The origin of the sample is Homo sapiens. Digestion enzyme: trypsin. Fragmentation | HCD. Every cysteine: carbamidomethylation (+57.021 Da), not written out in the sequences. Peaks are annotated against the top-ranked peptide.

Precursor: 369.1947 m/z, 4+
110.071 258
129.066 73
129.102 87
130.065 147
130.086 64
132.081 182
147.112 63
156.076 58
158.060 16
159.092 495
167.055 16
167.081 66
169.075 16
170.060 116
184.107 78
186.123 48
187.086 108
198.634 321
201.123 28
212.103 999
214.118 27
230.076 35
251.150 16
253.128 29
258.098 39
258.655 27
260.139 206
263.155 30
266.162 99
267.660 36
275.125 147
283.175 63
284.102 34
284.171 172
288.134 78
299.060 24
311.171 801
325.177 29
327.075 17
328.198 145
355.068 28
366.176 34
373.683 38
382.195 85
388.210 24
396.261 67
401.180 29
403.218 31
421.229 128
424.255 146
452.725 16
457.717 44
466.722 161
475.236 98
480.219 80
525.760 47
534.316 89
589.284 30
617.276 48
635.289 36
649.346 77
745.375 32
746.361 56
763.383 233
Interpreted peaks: 147.112 is y1; 284.171 is y2; 421.229 is y3; 534.316 is y4; 267.660 is y4^2; 649.346 is y5; 325.177 is y5^2; 763.383 is y6; 382.195 is y6^2; 475.236 is y7^2; 525.760 is y8^2; 212.103 is b2; 311.171 is b3; 424.255 is b4; 129.102 is y1-H2O; 130.086 is y1-NH3; 266.162 is y2-H2O; 403.218 is y3-H2O; 745.375 is y6-H2O; 746.361 is y6-NH3; 373.683 is y6-NH3^2; 466.722 is y7-NH3^2; 184.107 is a2; 283.175 is a3; 396.261 is a4; 186.123 is int NV-CO; 214.118 is int NV; 230.076 is int ND; 251.150 is int IH; 260.139 is int TW-CO; 275.125 is int HH; 288.134 is int TW; 366.176 is int DIH; 388.210 is int IHH; 480.219 is int NDIH; 110.071 is Imm-H; 159.092 is Imm-W
Likeliest peptide: PNVITWNDIHHK
ID confidence: near certain
Modified residues: none; Molecular formula: C67H100N20O18; Matched intensity: 75%; Taxon: Homo sapiens; Observed mass: 1472.750 Da; Residues the ladder does not order: P1-N2